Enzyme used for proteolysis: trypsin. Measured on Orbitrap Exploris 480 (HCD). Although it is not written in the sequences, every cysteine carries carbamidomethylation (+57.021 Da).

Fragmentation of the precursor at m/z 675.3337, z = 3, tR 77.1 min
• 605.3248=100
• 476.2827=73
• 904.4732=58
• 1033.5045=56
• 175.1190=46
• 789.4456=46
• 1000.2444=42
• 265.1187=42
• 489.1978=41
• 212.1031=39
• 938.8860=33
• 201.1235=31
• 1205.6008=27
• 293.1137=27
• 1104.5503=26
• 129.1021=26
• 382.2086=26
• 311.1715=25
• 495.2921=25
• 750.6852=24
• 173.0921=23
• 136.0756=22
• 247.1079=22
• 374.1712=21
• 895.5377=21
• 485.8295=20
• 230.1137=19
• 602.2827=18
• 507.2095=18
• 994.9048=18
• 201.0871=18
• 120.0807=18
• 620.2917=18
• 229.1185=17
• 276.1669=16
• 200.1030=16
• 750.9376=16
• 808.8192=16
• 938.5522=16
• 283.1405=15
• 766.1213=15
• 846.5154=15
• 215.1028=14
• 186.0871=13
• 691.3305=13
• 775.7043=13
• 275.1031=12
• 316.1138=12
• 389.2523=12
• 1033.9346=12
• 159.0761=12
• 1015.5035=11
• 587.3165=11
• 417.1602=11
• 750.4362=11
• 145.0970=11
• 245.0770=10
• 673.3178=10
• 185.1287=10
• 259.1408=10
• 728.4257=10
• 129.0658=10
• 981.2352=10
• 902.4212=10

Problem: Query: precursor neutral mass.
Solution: Evaluating 3 × (m/z − 1.00728) gives 2022.979 Da.

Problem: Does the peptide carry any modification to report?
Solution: No modifications to list.

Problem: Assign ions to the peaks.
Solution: 175.1190 (y1 +R), 276.1669 (y2 +T), 389.2523 (y3 +L), 476.2827 (y4 +S), 605.3248 (y5 +E), 789.4456 (y7 +LA), 904.4732 (y8 +D), 1104.5503 (y10 +AE), 1205.6008 (y11 +T), 293.1137 (b2 +EY), 507.2095 (b4 +VD), 620.2917 (b5 +I), 691.3305 (b6 +A), 259.1408 (y2-NH3), 587.3165 (y5-H2O), 1015.5035 (y9-H2O), 275.1031 (b2-H2O), 374.1712 (b3-H2O), 489.1978 (b4-H2O), 602.2827 (b5-H2O), 673.3178 (b6-H2O), 902.4212 (b8-H2O), 265.1187 (a2), 145.0970 (int TA-CO), 173.0921 (int TA), 185.1287 (int IA), 200.1030 (int AQ), 201.0871 (int AE), 201.1235 (int SL), 212.1031 (int QT-H2O), 215.1028 (int VD), 229.1185 (int DI), 230.1137 (int QT), 245.0770 (int ED), 316.1138 (int AED), 417.1602 (int TAED), 136.0756 (imm Y)

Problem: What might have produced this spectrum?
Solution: EYVDIAQTAEDLAESLTR
Probability correct: 99%

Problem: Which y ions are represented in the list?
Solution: y1, y2, y3, y4, y5, y7, y8, y10 and y11.

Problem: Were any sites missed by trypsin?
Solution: Zero missed sites.